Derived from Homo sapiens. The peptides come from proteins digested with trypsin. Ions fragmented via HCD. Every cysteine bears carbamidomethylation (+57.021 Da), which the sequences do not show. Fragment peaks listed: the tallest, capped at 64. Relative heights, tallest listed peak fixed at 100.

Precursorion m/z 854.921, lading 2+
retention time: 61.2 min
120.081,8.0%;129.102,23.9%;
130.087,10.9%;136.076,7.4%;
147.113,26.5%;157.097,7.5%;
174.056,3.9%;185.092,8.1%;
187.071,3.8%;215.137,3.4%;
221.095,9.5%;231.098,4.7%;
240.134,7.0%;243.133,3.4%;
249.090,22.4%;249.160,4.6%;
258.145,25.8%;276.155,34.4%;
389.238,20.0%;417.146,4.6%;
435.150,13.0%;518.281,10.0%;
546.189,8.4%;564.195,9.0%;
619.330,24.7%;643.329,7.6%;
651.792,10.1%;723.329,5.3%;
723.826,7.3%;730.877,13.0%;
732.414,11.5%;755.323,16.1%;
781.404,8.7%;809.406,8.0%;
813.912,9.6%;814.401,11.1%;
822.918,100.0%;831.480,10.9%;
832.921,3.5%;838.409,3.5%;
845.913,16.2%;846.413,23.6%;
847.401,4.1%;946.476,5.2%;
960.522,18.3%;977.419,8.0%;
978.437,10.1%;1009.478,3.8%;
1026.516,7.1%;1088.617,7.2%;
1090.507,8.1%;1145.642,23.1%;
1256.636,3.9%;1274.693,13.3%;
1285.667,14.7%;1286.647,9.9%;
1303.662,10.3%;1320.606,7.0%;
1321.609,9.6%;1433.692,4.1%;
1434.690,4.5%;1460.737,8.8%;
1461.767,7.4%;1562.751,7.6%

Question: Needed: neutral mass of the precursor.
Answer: Taking the proton mass 1.00728 off the m/z and then multiplying by 2 gives 1707.827 Da.

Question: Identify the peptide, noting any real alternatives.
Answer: M(ox)TGEEGKEVITEIEK (confidence 0.99)

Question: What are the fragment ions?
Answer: 129.102: y1-H2O, 130.087: y1-NH3, 147.113: y1, 185.092: b2-CH4SO, 187.071: GE internal, 215.137: IT internal, 221.095: a2, 231.098: TE internal, 243.133: EI internal, 249.090: b2, 258.145: y2-H2O, 276.155: y2, 389.238: y3, 417.146: b4-H2O, 435.150: b4, 518.281: y4, 546.189: b5-H2O, 564.195: b5, 619.330: y5, 651.792: b12-H2O++, 730.877: y13++, 732.414: y6, 781.404: y14++, 822.918: p-CH4SO++, 831.480: y7, 845.913: p-H2O++, 846.413: p-NH3++, 960.522: y8, 977.419: b9, 1088.617: y9, 1090.507: b10, 1145.642: y10, 1274.693: y11, 1320.606: b12, 1321.609: b12 iso1, 1433.692: b13, 1434.690: b13 iso1, 1460.737: y13

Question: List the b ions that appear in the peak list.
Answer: b2, b4, b5, b9, b10, b12 and b13.

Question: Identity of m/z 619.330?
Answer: The peak at m/z 619.330 is the ion y5, which here means the last 5 residues (TEIEK), charge 1+.